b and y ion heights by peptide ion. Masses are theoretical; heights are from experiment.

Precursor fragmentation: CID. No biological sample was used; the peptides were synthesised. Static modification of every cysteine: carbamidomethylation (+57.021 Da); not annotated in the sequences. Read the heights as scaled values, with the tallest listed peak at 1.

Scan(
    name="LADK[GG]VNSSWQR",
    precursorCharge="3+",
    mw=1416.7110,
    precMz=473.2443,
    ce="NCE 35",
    mz=[175.119, 185.128, 245.132, 271.650, 288.648, 300.155, 303.178, 321.184, 332.164, 378.206, 389.186, 421.722, 438.720, 465.238, 489.257, 542.293, 558.278, 559.789, 576.289, 617.302, 622.307, 641.362, 652.821, 663.321, 755.405, 777.364, 842.437, 929.469],
    intensity=[0.050, 0.270, 0.040, 0.010, 0.030, 0.040, 0.110, 0.080, 0.060, 0.170, 0.150, 0.100, 0.080, 0.090, 0.400, 0.060, 0.040, 0.110, 0.220, 1.000, 0.030, 0.210, 0.300, 0.220, 0.060, 0.080, 0.020, 0.010],
    ann=["y1", "b2", "y3++", "b4++", "y4++", "b3", "y2", "b5++", "y5++", "b6++", "y6++", "b7++", "y7++", "b8++", "y3", "b4", "b9++", "y8++", "y4", "y9++", "b10++", "b5", "y10++", "y5", "b6", "y6", "b7", "b8"]
)

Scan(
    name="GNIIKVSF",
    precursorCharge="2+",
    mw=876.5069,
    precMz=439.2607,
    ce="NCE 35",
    mz=[166.086, 172.072, 240.644, 253.118, 285.156, 313.205, 352.187, 353.729, 356.721, 398.240, 410.750, 480.282, 526.335, 593.366, 625.403, 706.450, 712.435],
    intensity=[0.210, 0.290, 0.010, 0.090, 0.340, 0.020, 0.040, 0.200, 0.040, 0.130, 0.030, 0.420, 0.020, 1.000, 0.080, 0.260, 0.190],
    ann=["y1", "b2", "y4++", "y2", "b3", "b6++", "y3", "y6++", "b7++", "b4", "y7++", "y4", "b5", "y5", "b6", "y6", "b7"]
)

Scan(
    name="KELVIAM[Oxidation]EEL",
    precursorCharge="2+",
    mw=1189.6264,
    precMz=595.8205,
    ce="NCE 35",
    mz=[258.145, 261.145, 371.229, 390.187, 401.231, 465.752, 470.297, 530.273, 537.222, 583.381, 608.260, 654.419, 721.344, 801.454, 820.412, 930.496, 933.496, 1059.539, 1062.539],
    intensity=[0.050, 0.020, 0.110, 0.110, 0.020, 0.100, 0.530, 0.870, 0.260, 1.000, 0.450, 0.290, 0.440, 0.230, 0.110, 0.160, 0.030, 0.250, 0.020],
    ann=["b2", "y2", "b3", "y3", "b7++", "b8++", "b4", "b9++", "y4", "b5", "y5", "b6", "y6", "b7", "y7", "b8", "y8", "b9", "y9"]
)

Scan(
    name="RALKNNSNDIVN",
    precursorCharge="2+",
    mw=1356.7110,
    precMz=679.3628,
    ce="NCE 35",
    mz=[228.146, 232.129, 341.230, 345.213, 449.746, 469.325, 507.260, 563.802, 565.794, 574.283, 583.367, 601.312, 613.336, 661.315, 697.410, 775.358, 784.442, 889.401, 898.485, 1013.512, 1017.496, 1126.596, 1130.580, 1225.665],
    intensity=[0.010, 0.030, 0.150, 0.020, 0.030, 0.080, 0.300, 0.340, 0.070, 0.030, 0.120, 0.070, 1.000, 0.270, 0.070, 0.030, 0.030, 0.040, 0.050, 0.230, 0.020, 0.150, 0.040, 0.030],
    ann=["b2", "y2", "b3", "y3", "b8++", "b4", "b9++", "b10++", "y10++", "y5", "b5", "y11++", "b11++", "y6", "b6", "y7", "b7", "y8", "b8", "b9", "y9", "b10", "y10", "b11"]
)

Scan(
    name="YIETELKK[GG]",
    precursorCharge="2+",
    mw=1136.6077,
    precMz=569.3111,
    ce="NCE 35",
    mz=[277.155, 389.251, 406.197, 431.237, 487.779, 502.335, 507.245, 631.377, 636.288, 732.425, 749.372, 861.468, 974.552],
    intensity=[0.290, 0.080, 0.100, 0.030, 0.050, 0.190, 0.040, 0.110, 0.060, 0.370, 0.040, 1.000, 0.030],
    ann=["b2", "y2", "b3", "y6++", "y7++", "y3", "b4", "y4", "b5", "y5", "b6", "y6", "y7"]
)